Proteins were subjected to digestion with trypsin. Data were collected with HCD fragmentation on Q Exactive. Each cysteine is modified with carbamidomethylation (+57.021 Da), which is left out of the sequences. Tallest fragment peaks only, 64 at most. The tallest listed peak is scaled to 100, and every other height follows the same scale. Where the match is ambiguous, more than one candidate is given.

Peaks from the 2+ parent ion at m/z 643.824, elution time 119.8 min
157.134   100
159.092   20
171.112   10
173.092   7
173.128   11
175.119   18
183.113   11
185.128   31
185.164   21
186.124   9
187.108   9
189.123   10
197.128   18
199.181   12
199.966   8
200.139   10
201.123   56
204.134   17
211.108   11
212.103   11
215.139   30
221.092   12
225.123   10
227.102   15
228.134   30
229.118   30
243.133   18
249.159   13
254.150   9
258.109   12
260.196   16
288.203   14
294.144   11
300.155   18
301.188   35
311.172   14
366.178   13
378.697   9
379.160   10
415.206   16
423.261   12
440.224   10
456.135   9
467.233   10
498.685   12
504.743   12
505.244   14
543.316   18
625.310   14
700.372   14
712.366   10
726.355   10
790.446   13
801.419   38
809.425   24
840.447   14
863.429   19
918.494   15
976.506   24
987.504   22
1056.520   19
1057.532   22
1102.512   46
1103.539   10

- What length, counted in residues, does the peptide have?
  Residues: 10.

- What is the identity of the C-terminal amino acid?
  Lysine (K).

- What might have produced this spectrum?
  AIDWTYNYIK
Conf.: 0.99

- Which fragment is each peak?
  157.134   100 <a2+>
159.092   20 <Imm-W>
171.112   10 <n/a>
173.092   7 <n/a>
173.128   11 <n/a>
175.119   18 <n/a>
183.113   11 <n/a>
185.128   31 <b2+>
185.164   21 <n/a>
186.124   9 <n/a>
187.108   9 <n/a>
189.123   10 <n/a>
197.128   18 <n/a>
199.181   12 <n/a>
199.966   8 <n/a>
200.139   10 <n/a>
201.123   56 <n/a>
204.134   17 <n/a>
211.108   11 <n/a>
212.103   11 <n/a>
215.139   30 <n/a>
221.092   12 <n/a>
225.123   10 <n/a>
227.102   15 <n/a>
228.134   30 <n/a>
229.118   30 <n/a>
243.133   18 <n/a>
249.159   13 <n/a>
254.150   9 <n/a>
258.109   12 <n/a>
260.196   16 <y2+>
288.203   14 <n/a>
294.144   11 <n/a>
300.155   18 <b3+>
301.188   35 <n/a>
311.172   14 <n/a>
366.178   13 <n/a>
378.697   9 <n/a>
379.160   10 <internal TYN>
415.206   16 <n/a>
423.261   12 <y3+>
440.224   10 <n/a>
456.135   9 <n/a>
467.233   10 <n/a>
498.685   12 <n/a>
504.743   12 <n/a>
505.244   14 <n/a>
543.316   18 <n/a>
625.310   14 <n/a>
700.372   14 <y5+>
712.366   10 <n/a>
726.355   10 <n/a>
790.446   13 <n/a>
801.419   38 <y6+>
809.425   24 <n/a>
840.447   14 <n/a>
863.429   19 <n/a>
918.494   15 <n/a>
976.506   24 <n/a>
987.504   22 <y7+>
1056.520   19 <n/a>
1057.532   22 <n/a>
1102.512   46 <y8+>
1103.539   10 <n/a>

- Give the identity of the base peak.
  Peak m/z 157.134 -> a2+: the first 2 residues (AI), charge 1+, minus CO.

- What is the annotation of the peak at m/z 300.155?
  Ion b3+ is the peak at m/z 300.155: the first 3 residues (AID), charge 1+.